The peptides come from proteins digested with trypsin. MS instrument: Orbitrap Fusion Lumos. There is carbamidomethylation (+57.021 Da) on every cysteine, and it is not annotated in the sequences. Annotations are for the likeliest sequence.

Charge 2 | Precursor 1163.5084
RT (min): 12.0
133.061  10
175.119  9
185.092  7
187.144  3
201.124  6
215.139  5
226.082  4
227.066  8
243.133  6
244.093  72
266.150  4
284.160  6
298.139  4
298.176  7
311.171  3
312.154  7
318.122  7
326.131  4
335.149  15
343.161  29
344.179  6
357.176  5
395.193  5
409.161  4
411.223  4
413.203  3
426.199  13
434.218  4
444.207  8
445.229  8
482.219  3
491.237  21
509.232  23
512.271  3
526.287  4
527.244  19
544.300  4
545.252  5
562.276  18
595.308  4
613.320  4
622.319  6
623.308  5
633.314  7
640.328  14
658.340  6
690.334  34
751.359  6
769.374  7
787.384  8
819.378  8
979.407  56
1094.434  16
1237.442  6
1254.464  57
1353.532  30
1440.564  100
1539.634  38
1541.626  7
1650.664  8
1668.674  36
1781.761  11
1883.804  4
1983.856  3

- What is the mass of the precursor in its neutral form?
  It is 2325.002 Da, since (m/z − 1.00728) × 2 gives that value.

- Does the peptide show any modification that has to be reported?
  Negative.

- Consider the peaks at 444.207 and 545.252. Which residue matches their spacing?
  The residue matching the gap of 101.045 is threonine (T), residue mass 101.048.

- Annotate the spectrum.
  175.119  y(1)
187.144  int TL-CO
201.124  int VT
215.139  int TL
226.082  b(2)-H2O
227.066  b(2)-NH3
243.133  int LE
244.093  b(2)
318.122  y(2)-NH3
326.131  b(3)-NH3
335.149  y(2)
343.161  b(3)
344.179  int TLE
426.199  b(4)-H2O
434.218  y(3)
444.207  b(4)
445.229  int TTLE
491.237  y(4)
527.244  b(5)-H2O
545.252  b(5)
562.276  y(5)
633.314  y(6)
640.328  b(6)-H2O
658.340  b(6)
690.334  y(7)
769.374  b(7)-H2O
787.384  b(7)
819.378  y(8)
979.407  y(9)
1094.434  y(10)
1237.442  y(11)-NH3
1254.464  y(11)
1353.532  y(12)
1440.564  y(13)
1539.634  y(14)
1650.664  y(15)-H2O
1668.674  y(15)
1781.761  y(16)
1983.856  y(18)

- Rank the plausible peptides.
  DQVTTLEVSVCDCEGAAGVCR
Reliability: 99%
Competing matches: none

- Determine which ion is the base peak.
  Peak m/z 1440.564 -> y(13): the last 13 residues (SVCDCEGAAGVCR), charge 1+.